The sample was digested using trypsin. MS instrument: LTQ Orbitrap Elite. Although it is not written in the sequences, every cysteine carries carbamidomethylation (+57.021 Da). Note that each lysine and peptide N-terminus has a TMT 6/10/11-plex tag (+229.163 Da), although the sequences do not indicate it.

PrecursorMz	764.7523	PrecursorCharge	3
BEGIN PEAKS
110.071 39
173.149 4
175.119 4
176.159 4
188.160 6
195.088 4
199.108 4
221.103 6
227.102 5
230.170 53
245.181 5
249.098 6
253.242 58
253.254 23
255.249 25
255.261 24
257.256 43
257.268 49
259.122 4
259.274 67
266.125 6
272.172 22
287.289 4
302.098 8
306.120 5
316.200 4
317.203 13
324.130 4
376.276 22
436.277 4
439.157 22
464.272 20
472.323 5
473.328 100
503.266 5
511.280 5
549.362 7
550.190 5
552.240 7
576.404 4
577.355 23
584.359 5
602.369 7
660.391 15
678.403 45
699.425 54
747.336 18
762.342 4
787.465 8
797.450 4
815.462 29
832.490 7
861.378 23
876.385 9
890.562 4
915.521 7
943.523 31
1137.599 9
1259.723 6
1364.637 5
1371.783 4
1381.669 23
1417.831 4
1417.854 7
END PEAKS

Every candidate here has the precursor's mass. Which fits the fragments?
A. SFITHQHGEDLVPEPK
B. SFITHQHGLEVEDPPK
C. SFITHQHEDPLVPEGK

A (SFITHQHGEDLVPEPK).

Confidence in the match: very high, 99%
What each peak is: {"473.328": "y2+", "699.425": "y4+", "230.170": "cleaved tag", "678.403": "b4+", "110.071": "imm H", "943.523": "b6+", "815.462": "b5+", "577.355": "b3+", "1381.669": "b10+", "376.276": "y1+", "439.157": "HGED internal", "464.272": "b2+", "660.391": "b4-H2O+", "317.203": "b1+", "1137.599": "b8+", "787.465": "a5+", "302.098": "GED internal", "602.369": "y3+", "915.521": "a6+", "549.362": "a3+", "266.125": "HQ internal", "584.359": "y3-H2O+", "227.102": "PE internal", "1364.637": "b10-NH3+", "306.120": "HGE-H2O internal", "436.277": "a2+", "199.108": "PE-CO internal", "324.130": "HGE internal", "195.088": "HG internal", "797.450": "b5-H2O+"}